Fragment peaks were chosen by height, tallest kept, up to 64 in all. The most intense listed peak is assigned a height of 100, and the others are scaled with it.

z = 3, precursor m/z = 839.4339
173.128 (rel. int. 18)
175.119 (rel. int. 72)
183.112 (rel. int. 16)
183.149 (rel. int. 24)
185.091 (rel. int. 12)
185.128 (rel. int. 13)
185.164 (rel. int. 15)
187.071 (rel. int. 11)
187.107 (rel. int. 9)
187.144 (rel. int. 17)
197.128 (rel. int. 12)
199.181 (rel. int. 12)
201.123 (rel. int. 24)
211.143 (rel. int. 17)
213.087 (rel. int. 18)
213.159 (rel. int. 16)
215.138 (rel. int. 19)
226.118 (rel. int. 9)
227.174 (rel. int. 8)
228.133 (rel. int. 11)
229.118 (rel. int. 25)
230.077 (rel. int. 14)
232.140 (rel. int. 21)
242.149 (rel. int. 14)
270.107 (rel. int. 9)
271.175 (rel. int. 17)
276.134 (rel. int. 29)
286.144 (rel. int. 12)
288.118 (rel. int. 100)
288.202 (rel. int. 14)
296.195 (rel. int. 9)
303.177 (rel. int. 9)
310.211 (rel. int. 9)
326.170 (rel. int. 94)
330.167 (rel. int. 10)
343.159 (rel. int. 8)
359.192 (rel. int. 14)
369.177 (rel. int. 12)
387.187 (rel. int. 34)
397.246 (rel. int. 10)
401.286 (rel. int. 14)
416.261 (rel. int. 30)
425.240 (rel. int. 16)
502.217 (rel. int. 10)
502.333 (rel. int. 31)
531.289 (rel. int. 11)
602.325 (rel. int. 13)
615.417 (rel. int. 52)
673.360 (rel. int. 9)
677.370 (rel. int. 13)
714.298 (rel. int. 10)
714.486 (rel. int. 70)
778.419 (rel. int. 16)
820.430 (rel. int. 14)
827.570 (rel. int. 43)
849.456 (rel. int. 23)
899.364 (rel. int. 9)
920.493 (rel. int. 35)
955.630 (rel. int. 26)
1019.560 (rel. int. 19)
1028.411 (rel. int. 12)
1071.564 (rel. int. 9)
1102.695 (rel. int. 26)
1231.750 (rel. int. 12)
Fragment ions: [(175.119, "y(1) +R"), (288.202, "y(2) +I"), (401.286, "y(3) +I"), (502.333, "y(4) +T"), (615.417, "y(5) +L"), (714.486, "y(6) +V"), (827.570, "y(7) +L"), (955.630, "y(8) +Q"), (1102.695, "y(9) +F"), (288.118, "b(3) +TGE"), (387.187, "b(4) +V"), (271.175, "y(2)-NH3"), (270.107, "b(3)-H2O"), (369.177, "b(4)-H2O"), (359.192, "a(4)"), (326.170, "int(EVP)"), (502.217, "int(PTSTD)")]
Plausible peptides:
- TGEVPDPTSTDNAEFQLVLTIIR (prob. 0.99)
Modified residues: none; Chemical formula: C110H178N28O39; Precursor error: -0.3 ppm; Matched intensity: 48%; Measured neutral mass: 2515.280 Da
Probably mixed in: LAGTSSVINNLPLDVVAATFNLQR (3+), giving b(2) 185.128, b(3) 242.149, y(2) 303.177, y(3) 416.261, y(5) 677.370, y(6) 778.419, y(7) 849.456, y(8) 920.493, y(9) 1019.560

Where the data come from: enzyme=trypsin. The fragmentation method was HCD.